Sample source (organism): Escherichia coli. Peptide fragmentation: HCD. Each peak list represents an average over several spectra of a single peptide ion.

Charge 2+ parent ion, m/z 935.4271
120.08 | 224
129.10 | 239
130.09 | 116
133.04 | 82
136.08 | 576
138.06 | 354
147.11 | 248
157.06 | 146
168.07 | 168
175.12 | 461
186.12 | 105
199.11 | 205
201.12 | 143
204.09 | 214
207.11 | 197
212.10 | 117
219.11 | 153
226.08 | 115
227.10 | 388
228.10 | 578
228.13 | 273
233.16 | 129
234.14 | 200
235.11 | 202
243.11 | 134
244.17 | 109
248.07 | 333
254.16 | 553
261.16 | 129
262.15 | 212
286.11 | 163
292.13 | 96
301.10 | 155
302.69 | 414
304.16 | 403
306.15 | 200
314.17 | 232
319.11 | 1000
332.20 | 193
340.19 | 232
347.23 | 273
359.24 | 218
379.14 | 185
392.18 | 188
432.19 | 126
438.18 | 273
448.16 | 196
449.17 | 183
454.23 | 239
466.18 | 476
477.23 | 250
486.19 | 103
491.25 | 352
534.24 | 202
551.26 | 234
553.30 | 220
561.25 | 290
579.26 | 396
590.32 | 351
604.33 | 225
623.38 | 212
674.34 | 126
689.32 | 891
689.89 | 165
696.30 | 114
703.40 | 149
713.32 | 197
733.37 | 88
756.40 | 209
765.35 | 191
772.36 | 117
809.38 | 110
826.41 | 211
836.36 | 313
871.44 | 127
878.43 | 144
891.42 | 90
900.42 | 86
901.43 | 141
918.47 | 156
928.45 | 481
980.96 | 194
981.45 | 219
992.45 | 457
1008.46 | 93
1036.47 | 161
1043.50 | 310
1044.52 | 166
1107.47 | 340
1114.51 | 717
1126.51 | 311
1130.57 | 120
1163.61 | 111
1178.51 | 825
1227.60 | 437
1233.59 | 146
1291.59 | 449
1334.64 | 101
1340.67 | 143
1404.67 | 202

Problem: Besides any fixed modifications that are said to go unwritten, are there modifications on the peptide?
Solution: Yes, it is modified: carbamidomethylation on C2 and oxidation on M11.

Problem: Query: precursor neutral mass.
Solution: 1868.840 Da [(m/z − 1.00728) × 2].

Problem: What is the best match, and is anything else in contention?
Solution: SC[+57.0215]AFLIADGVM[+15.9949]PSNESR - very strong

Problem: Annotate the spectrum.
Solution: [(120.08, "Imm-F"), (133.04, "Imm-C(cam)"), (175.12, "y1"), (248.07, "b2"), (262.15, "y2"), (301.10, "b3-H2O"), (319.11, "b3"), (332.20, "internal AFL"), (379.14, "internal C[+57.0215]AF"), (438.18, "a4"), (448.16, "b4-H2O"), (466.18, "b4"), (551.26, "a5"), (561.25, "b5-H2O"), (579.26, "b5"), (689.32, "y6"), (772.36, "y7-CH4SO"), (836.36, "y7"), (871.44, "y8-CH4SO"), (928.45, "y9-CH4SO"), (992.45, "y9"), (1107.47, "y10"), (1114.51, "y11-CH4SO"), (1178.51, "y11"), (1227.60, "y12-CH4SO"), (1291.59, "y12"), (1340.67, "y13-CH4SO"), (1404.67, "y13")]